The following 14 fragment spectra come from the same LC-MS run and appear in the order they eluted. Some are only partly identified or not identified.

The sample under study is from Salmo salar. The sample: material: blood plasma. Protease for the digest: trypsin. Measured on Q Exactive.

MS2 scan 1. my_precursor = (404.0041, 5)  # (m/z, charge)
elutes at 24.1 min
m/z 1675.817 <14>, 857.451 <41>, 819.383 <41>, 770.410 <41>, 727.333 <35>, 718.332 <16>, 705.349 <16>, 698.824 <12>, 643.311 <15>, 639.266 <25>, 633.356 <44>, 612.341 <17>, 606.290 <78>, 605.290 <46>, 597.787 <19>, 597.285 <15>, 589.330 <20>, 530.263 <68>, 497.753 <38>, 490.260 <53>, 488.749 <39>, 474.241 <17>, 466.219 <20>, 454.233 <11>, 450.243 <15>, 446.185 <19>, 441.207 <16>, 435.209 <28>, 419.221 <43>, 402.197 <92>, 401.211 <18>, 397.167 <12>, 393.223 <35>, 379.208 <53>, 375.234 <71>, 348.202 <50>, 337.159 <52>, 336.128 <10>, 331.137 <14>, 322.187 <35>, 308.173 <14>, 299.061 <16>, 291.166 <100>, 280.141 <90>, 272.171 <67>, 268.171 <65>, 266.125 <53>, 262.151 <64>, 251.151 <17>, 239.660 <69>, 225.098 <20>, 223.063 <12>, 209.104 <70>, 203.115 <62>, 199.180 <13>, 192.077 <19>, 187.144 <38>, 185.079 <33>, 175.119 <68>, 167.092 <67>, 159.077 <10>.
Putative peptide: AAH(cam)LLGGETDHSHTLQSGK
Confidence: moderate, 70%
Also possible: something else, very weak, 30%
Matched peaks: 291.166 is y3, 308.173 is y6-H2O(2+), 337.159 is b3, 379.208 is int AH(cam)L, 401.211 is y4-H2O, 402.197 is y4-NH3, 419.221 is y4, 450.243 is b4, 454.233 is b9(2+), 466.219 is y13(3+), 488.749 is y9-H2O(2+), 497.753 is y9(2+), 597.285 is y11-NH3(2+), 597.787 is y11-NH3(2+)+i, 633.356 is y6, 698.824 is y13(2+), 718.332 is y14-H2O(2+), 727.333 is y14(2+), 770.410 is y7, 857.451 is y8

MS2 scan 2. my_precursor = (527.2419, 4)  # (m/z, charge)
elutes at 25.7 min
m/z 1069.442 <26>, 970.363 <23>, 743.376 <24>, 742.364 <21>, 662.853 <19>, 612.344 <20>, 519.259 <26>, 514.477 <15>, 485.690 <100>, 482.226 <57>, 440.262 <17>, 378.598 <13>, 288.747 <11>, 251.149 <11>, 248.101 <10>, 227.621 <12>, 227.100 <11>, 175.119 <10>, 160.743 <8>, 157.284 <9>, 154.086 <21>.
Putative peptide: MRGHEEDDVPEFHSHGVK
Confidence: weak, 60%
Also possible: something else, weak, 40%
Matched peaks: 227.100 is int PE, 440.262 is y4, 482.226 is b4, 485.690 is b8(2+), 519.259 is y9(2+), 970.363 is b8, 1069.442 is b9

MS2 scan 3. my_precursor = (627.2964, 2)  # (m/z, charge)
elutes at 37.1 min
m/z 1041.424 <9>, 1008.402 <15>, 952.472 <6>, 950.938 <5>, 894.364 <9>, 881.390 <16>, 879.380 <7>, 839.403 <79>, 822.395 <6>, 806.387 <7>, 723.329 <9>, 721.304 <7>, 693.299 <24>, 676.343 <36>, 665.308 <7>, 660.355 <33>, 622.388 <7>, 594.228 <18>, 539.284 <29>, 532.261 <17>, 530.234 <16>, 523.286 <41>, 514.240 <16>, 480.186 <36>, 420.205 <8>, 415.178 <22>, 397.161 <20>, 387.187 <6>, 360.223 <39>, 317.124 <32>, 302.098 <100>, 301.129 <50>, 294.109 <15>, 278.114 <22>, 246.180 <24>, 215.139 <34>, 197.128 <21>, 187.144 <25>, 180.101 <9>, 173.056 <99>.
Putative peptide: GDEIYH(ox)YNVK
Confidence: moderate, 75%
Also possible: something else, very weak, 25%
Matched peaks: 173.056 is b2, 246.180 is y2, 278.114 is int YN, 302.098 is b3, 317.124 is int YH(ox), 360.223 is y3, 387.187 is a4, 415.178 is b4, 420.205 is y6(2+), 480.186 is int YH(ox)Y, 523.286 is y4, 530.234 is int H(ox)YNV, 532.261 is y8-H2O(2+), 594.228 is int YH(ox)YN, 676.343 is y5, 839.403 is y6, 894.364 is b7, 1008.402 is b8

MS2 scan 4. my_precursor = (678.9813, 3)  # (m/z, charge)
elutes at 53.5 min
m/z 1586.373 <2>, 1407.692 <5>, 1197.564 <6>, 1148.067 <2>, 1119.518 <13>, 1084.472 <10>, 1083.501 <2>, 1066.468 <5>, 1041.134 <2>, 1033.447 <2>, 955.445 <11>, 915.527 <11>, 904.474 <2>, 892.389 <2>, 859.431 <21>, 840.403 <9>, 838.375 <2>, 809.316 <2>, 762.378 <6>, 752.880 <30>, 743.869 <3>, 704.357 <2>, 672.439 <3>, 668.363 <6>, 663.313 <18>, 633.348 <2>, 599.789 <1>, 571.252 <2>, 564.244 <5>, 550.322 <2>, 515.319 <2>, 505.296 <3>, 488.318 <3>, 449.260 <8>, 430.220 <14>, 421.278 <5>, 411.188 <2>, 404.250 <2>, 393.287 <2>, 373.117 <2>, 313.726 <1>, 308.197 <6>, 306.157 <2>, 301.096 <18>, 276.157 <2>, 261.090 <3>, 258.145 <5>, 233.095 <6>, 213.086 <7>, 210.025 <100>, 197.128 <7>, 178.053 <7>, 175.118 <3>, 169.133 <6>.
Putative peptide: ASC(cam)PDPPIIEN(deam)GDYTKEK
Confidence: very strong, 99%
Also possible: none
Matched peaks: 258.145 is y2-H2O, 276.157 is y2, 301.096 is b3-H2O, 308.197 is int PPI, 373.117 is int C(cam)PD, 404.250 is y3, 421.278 is int PPII, 505.296 is y4, 550.322 is int PPIIE, 668.363 is y5, 704.357 is y12(2+), 743.869 is y13-H2O(2+), 752.880 is y13(2+), 838.375 is b8, 840.403 is y7, 955.445 is y8, 1066.468 is y9-H2O, 1084.472 is y9, 1197.564 is y10, 1407.692 is y12

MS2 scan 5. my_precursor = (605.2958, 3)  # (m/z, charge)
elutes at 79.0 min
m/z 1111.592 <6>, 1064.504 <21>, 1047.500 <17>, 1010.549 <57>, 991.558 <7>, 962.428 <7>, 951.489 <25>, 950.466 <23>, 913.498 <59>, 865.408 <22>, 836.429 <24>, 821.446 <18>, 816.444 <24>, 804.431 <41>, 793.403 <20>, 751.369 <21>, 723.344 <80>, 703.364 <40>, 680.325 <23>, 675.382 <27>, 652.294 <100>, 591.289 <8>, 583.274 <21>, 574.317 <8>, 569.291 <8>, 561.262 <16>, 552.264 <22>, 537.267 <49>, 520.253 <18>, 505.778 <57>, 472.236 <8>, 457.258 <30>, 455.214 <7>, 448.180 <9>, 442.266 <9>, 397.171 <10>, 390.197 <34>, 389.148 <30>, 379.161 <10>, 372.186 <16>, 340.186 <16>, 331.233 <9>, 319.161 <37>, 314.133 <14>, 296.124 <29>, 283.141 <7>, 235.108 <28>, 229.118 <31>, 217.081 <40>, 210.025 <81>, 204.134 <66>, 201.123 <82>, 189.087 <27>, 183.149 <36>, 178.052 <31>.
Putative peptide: DLC(cam)PDTTPPIEDQIAK selected as M+1
Confidence: very strong, 99%
Also possible: none
Matched peaks: 201.123 is a2, 229.118 is b2, 296.124 is int PDT-H2O, 314.133 is int PDT, 331.233 is y3, 340.186 is int PIE, 389.148 is b3, 442.266 is y4-NH3, 455.214 is int PIED, 505.778 is y9(2+), 552.264 is int PPIED, 574.317 is y5, 583.274 is int PIEDQ, 680.325 is int PPIEDQ, 703.364 is y6, 816.444 is y7, 913.498 is y8, 1010.549 is y9, 1111.592 is y10

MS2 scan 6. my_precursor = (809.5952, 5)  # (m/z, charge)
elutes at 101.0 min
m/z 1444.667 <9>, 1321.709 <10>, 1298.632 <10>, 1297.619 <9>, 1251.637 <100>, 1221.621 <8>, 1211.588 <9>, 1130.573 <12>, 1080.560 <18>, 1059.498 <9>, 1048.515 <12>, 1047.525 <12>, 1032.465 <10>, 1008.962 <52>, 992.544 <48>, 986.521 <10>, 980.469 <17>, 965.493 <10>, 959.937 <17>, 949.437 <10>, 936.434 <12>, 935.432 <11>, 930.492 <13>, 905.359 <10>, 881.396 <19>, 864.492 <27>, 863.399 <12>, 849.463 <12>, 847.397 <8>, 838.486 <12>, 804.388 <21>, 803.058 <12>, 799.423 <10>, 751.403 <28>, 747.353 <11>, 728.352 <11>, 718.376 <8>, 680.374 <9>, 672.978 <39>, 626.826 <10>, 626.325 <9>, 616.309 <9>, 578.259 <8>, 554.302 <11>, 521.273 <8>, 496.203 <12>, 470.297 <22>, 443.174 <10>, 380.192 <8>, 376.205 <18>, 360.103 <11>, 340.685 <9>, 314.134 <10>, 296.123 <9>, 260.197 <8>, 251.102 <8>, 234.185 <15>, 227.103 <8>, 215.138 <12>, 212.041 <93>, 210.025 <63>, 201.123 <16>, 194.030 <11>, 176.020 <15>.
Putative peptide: DIKIPEGPDFFDEDYTGNQYVYLHAQFPSHKLEK selected as M+3
Confidence: weak, 60%
Also possible: something else, weak, 40%
Matched peaks: 201.123 is a2, 470.297 is b4, 799.423 is y13(2+), 838.486 is y7, 930.492 is y15(2+), 965.493 is b9, 1130.573 is y19(2+), 1321.709 is y11

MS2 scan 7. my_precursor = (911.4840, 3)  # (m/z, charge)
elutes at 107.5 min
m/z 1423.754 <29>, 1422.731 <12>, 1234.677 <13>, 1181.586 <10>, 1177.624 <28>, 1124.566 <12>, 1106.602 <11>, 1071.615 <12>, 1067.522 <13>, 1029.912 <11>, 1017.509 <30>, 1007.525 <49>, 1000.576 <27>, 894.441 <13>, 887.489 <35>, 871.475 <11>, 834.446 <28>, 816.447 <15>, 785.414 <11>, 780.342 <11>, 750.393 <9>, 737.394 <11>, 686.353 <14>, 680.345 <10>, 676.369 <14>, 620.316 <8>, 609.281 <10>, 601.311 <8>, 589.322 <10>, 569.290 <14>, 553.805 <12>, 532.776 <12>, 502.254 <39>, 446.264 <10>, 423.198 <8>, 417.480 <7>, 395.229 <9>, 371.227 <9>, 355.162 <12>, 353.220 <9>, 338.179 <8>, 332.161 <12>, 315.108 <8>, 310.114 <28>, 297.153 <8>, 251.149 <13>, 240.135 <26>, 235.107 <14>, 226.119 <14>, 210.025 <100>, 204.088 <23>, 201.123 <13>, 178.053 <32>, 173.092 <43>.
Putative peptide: LPHLTNPYAVAMTSYALANAEKLNK selected as M+2
Confidence: strong, 90%
Also possible: none
Matched peaks: 332.161 is int PYA, 353.220 is int EKL-H2O, 371.227 is int EKL, 553.805 is b10(2+), 589.322 is b11(2+), 676.369 is b6, 816.447 is y7, 887.489 is y8, 1000.576 is y9, 1007.525 is b9, 1071.615 is y10, 1106.602 is b10, 1177.624 is b11, 1234.677 is y11, 1422.731 is y13

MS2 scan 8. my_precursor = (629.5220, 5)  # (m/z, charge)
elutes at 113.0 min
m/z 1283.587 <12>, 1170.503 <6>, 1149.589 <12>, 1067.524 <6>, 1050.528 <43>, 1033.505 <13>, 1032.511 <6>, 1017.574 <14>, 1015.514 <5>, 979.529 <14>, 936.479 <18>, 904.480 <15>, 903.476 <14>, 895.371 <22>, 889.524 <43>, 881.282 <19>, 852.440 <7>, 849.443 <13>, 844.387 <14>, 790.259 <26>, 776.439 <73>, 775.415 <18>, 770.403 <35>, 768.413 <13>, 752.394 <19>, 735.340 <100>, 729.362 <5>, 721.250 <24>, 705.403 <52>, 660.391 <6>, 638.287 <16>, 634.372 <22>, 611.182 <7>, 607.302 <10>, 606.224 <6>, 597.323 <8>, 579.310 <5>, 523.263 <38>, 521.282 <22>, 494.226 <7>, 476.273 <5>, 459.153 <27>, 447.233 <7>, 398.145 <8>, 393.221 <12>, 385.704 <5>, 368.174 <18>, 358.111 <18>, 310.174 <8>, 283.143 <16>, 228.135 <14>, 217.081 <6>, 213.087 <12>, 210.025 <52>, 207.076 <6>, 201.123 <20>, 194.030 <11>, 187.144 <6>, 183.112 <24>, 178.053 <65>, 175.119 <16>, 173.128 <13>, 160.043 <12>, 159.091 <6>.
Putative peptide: EVASPLLSEVDLHYPDNLVNSLTTSHYK selected as M+2
Confidence: strong, 85%
Also possible: something else, very weak, 15%
Matched peaks: 201.123 is a2, 310.174 is y2, 447.233 is y3, 579.310 is b6-H2O, 597.323 is b6, 849.443 is y7, 936.479 is y8, 1032.511 is y9-H2O, 1033.505 is y9-NH3, 1050.528 is y9, 1149.589 is y10

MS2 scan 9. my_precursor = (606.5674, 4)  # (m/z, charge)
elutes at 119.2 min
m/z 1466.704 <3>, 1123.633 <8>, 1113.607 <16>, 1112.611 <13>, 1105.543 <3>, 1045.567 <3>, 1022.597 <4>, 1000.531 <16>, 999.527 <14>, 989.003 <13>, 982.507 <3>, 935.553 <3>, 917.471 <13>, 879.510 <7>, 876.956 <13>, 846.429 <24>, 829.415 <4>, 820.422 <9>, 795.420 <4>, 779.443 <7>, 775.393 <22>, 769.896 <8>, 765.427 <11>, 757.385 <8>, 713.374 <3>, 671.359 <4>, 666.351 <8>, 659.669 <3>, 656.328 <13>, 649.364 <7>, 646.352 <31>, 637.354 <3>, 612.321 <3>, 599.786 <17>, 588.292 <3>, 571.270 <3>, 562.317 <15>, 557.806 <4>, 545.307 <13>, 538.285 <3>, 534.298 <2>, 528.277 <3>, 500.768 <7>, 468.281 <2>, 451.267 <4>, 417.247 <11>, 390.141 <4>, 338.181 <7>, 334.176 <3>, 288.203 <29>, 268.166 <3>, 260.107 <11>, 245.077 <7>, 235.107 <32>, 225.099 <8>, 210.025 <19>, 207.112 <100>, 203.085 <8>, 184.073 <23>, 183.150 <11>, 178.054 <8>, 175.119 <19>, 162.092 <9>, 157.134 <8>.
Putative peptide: no reliable match

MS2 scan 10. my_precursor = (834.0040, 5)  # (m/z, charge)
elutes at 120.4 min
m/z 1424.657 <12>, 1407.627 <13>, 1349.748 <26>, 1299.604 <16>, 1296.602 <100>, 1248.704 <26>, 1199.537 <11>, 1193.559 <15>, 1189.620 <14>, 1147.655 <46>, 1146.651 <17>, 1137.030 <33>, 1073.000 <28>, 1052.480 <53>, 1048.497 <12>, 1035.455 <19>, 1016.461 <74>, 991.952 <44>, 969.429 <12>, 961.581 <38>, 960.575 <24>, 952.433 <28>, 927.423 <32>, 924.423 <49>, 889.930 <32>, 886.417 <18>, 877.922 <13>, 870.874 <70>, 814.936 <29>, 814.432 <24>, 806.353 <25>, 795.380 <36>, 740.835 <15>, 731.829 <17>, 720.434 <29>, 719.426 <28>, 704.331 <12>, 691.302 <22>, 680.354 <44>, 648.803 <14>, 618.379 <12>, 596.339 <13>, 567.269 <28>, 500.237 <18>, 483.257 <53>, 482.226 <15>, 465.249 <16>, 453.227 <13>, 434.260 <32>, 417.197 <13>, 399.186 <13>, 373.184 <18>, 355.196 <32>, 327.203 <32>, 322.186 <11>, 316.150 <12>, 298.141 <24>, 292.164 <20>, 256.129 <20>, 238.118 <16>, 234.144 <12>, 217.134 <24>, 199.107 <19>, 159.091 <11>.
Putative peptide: YKPPPNEAFTDSSHTVMEIQLPTGVQPFQEDLNMFR selected as M+2
Confidence: strong, 90%
Also possible: none
Matched peaks: 238.118 is int PTG-H2O, 256.129 is int PTG, 292.164 is b2, 322.186 is y2, 355.196 is int PTGV, 373.184 is int QPF, 453.227 is y3, 483.257 is int PTGVQ, 567.269 is y4, 648.803 is y10(2+), 680.354 is y5, 795.380 is y6, 886.417 is b16(2+), 889.930 is y15(2+), 924.423 is y7, 1016.461 is b18(2+), 1035.455 is y8-NH3, 1052.480 is y8, 1073.000 is b19(2+), 1137.030 is b20(2+), 1296.602 is y10, 1407.627 is y11-NH3, 1424.657 is y11

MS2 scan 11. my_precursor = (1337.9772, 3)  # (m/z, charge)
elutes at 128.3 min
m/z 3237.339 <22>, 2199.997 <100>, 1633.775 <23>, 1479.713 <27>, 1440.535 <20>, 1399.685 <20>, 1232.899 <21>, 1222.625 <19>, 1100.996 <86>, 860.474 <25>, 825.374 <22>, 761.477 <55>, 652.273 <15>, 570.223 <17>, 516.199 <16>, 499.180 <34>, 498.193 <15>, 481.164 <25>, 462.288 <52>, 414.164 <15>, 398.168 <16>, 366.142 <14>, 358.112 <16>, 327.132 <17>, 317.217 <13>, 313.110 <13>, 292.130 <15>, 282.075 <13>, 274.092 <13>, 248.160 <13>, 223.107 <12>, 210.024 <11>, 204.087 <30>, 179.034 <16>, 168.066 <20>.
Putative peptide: ASGNGEATLSVVTLYYALPEEKDSDC(cam)ESFDLSVTLTK selected as M+2
Confidence: weak, 60%
Also possible: something else, weak, 40%
Matched peaks: 248.160 is y2, 313.110 is b4-NH3, 327.132 is int YY, 398.168 is int YYA, 462.288 is y4, 498.193 is b6-H2O, 499.180 is b6-NH3, 516.199 is b6, 570.223 is b7-NH3, 761.477 is y7, 1222.625 is y11-NH3, 1399.685 is y12, 2199.997 is y19

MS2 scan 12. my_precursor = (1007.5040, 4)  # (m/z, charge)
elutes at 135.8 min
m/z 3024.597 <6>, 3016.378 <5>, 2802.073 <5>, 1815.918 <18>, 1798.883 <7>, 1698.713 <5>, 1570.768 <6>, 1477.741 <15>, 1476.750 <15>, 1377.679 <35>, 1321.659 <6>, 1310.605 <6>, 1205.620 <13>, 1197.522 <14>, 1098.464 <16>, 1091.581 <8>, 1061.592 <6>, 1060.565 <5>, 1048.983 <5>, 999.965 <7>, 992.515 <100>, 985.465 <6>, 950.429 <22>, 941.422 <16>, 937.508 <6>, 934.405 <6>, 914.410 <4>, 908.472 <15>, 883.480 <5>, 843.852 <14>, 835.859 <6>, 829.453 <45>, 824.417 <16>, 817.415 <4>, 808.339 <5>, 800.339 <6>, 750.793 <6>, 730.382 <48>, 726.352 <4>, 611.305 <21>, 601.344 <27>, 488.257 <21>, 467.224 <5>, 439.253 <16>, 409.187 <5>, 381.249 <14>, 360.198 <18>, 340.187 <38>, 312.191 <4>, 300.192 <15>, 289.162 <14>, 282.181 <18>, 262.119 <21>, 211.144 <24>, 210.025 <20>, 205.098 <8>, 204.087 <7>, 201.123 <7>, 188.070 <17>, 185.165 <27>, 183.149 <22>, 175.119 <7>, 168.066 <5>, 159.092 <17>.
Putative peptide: LVSVWDTVGSDAHDSGSNAVVIPLEVGDNVYVELQANR selected as M+2
Confidence: strong, 85%
Also possible: LVSVWDTVGSDAHDSGSN(deam)AVVIPLEVGDNVYVELQANR selected as M+1, very weak, 5%
A deamidated peptide is hard to tell from a heavier isotope of the unmodified one.
Matched peaks (best match): 159.092 is imm W, 175.119 is y1, 183.149 is int IP-CO, 185.165 is a2, 201.123 is int TV, 211.144 is int IP, 282.181 is b3-H2O, 289.162 is y2, 300.192 is b3, 340.187 is int PLE, 360.198 is y3, 381.249 is b4-H2O, 439.253 is int PLEV, 488.257 is y4, 601.344 is y5, 611.305 is int PLEVGD, 730.382 is y6, 829.453 is y7, 908.472 is y16(2+), 914.410 is b18(2+), 941.422 is b19-NH3(2+), 992.515 is y8, 1048.983 is b21(2+), 1091.581 is y9, 1205.620 is y10, 1377.679 is y12, 1476.750 is y13, 1477.741 is y13+i, 1798.883 is y16-NH3, 1815.918 is y16

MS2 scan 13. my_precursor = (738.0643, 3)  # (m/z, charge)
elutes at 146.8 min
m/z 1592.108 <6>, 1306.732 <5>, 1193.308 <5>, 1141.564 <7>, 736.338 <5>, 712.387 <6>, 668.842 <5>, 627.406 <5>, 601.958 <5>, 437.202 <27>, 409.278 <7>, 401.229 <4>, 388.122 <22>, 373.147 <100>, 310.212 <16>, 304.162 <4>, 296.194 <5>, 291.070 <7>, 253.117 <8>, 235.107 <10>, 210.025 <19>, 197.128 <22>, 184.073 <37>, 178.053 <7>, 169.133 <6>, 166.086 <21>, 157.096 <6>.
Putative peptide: VPVLLGVTNHEFGWILPSSF
Confidence: strong, 90%
Also possible: none
Matched peaks: 166.086 is y1, 169.133 is a2, 197.128 is b2, 235.107 is y2-H2O, 253.117 is y2, 296.194 is b3, 310.212 is int PVL, 409.278 is b4, 437.202 is y4, 1306.732 is b12

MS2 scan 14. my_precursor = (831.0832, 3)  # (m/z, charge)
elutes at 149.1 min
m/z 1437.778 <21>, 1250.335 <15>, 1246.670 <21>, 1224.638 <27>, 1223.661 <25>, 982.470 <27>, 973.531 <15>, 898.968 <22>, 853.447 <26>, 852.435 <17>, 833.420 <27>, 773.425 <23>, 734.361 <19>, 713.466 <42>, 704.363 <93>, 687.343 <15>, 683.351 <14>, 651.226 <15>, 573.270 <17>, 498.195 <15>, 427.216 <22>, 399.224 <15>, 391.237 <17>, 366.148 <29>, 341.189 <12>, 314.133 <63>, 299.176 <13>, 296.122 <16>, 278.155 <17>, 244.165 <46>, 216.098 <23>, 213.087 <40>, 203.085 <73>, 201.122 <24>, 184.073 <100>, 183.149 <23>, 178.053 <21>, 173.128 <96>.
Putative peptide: MAYSAGLMIDNVLKMFPTDLMK selected as M+2
Confidence: moderate, 80%
Also possible: MAYSAGLMIDN(deam)VLKMFPTDLMK selected as M+1, very weak, 10%
A deamidated peptide is hard to tell from a heavier isotope of the unmodified one.
Matched peaks (best match): 203.085 is b2, 216.098 is int SAG, 278.155 is y2, 296.122 is int PTD-H2O, 314.133 is int PTD, 366.148 is b3, 391.237 is y3, 427.216 is int PTDL, 687.343 is y6-NH3, 704.363 is y6, 833.420 is y7-H2O, 982.470 is y8, 1223.661 is y10